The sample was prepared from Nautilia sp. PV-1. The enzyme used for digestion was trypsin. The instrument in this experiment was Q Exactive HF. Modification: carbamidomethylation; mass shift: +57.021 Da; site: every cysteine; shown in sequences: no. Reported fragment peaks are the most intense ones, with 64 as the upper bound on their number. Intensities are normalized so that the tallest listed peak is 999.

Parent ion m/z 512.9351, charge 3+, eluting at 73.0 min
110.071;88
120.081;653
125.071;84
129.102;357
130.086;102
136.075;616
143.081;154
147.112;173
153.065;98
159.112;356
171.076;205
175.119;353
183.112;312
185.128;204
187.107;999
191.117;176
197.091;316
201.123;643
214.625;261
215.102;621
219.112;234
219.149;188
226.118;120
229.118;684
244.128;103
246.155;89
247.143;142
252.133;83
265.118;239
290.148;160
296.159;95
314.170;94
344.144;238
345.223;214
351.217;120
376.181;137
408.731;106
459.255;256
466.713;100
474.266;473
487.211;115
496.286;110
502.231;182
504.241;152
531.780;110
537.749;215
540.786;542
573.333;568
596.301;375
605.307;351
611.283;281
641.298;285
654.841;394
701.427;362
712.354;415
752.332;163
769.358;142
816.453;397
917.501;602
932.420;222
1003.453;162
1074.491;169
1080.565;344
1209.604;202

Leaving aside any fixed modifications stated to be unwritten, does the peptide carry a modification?
No, nothing to report.

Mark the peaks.
y1 +R 175.119, y2 +A 246.155, y3 +V 345.223, y4 +E 474.266, y5 +V 573.333, y6 +K 701.427, y6 2+ 351.217, y7 +D 816.453, y7 2+ 408.731, y8 +T 917.501, y8 2+ 459.255, y9 +Y 1080.565, y9 2+ 540.786, y10 +E 1209.604, y10 2+ 605.307, y11 2+ +V 654.841, y12 2+ +D 712.354, b2 +LD 229.118, y9-H2O 2+ 531.780, y10-H2O 2+ 596.301, a2 201.123, DV-CO internal 187.107, DV internal 215.102, DK internal 244.128, YT internal 265.118, DVE internal 344.144, immonium Y 136.075

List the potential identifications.
LDVEYTDKVEVAR [99%]

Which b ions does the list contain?
b2.